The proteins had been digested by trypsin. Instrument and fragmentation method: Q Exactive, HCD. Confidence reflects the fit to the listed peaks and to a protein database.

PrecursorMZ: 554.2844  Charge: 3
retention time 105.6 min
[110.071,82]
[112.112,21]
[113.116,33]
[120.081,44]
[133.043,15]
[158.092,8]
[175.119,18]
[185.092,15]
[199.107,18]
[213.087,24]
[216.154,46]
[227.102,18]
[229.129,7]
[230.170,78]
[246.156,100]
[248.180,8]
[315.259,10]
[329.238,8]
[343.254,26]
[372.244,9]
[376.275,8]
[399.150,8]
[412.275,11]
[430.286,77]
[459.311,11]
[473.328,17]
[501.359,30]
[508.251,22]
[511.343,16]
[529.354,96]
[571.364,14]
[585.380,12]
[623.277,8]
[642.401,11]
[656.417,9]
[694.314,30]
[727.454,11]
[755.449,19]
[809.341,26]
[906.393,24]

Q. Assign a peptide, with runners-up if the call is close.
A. (tmt)-LSVPEPDADFDAR (secure)

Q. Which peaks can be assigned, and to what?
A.
- y(1) +R, 175.119
- y(2) +A, 246.156
- y(4) +FD, 508.251
- y(5) +D, 623.277
- y(6) +A, 694.314
- y(7) +D, 809.341
- y(8) +P, 906.393
- b(1) +(tmt)-L, 343.254
- b(2) +S, 430.286
- b(3) +V, 529.354
- b(5) +PE, 755.449
- y(1)-NH3, 158.092
- y(2)-NH3, 229.129
- b(2)-H2O, 412.275
- b(3)-H2O, 511.343
- a(1), 315.259
- a(3), 501.359
- a(5), 727.454
- int. PD-CO, 185.092
- int. PE-CO, 199.107
- int. PD, 213.087
- int. PE, 227.102
- int. PDAD, 399.150
- imm F, 120.081
- whole tag, 230.170

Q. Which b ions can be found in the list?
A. b1, b2, b3 and b5.